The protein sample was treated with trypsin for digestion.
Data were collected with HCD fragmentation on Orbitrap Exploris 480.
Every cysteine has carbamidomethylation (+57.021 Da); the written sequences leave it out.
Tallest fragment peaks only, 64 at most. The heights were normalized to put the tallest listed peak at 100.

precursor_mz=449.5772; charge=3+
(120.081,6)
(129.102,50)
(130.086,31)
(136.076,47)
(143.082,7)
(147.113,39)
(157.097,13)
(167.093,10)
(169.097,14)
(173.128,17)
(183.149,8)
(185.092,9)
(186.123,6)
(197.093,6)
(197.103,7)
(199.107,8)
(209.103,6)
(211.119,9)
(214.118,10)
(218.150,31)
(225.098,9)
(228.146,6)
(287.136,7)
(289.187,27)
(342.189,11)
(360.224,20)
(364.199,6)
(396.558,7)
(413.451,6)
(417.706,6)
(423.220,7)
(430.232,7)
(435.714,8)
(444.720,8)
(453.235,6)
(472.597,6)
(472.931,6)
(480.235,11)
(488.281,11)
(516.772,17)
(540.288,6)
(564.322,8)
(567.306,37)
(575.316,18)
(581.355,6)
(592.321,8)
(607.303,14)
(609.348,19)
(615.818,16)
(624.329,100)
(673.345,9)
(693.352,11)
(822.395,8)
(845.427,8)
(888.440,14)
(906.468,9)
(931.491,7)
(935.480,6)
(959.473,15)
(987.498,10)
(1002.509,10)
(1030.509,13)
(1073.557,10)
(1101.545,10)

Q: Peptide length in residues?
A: Residues: 13.

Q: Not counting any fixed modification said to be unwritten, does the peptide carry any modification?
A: Modifications to report: none.

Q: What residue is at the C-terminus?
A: The residue is lysine (K).

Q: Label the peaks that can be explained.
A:
m/z 147.113: y1 +K
m/z 218.150: y2 +A
m/z 289.187: y3 +A
m/z 360.224: y4 +A
m/z 488.281: y5 +Q
m/z 575.316: y6 +S
m/z 906.468: y9 +PAY
m/z 567.306: y11^2 +AR
m/z 624.329: y12^2 +N
m/z 214.118: b2 +VN
m/z 609.348: b6
m/z 987.498: b9 +YSQ
m/z 129.102: y1-18
m/z 130.086: y1-17
m/z 615.818: y12-17^2
m/z 197.093: b2-17
m/z 592.321: b6-17
m/z 186.123: a2
m/z 581.355: a6
m/z 143.082: internal AA
m/z 169.097: internal PA
m/z 228.146: internal AR
m/z 287.136: internal SQA
m/z 342.189: internal NAR
m/z 136.076: imm(Y)

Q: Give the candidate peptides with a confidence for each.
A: VNARPAYSQAAAK
Certainty: 0.99

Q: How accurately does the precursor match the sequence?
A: Theoretical m/z = 449.5774, thus error = -0.4 ppm.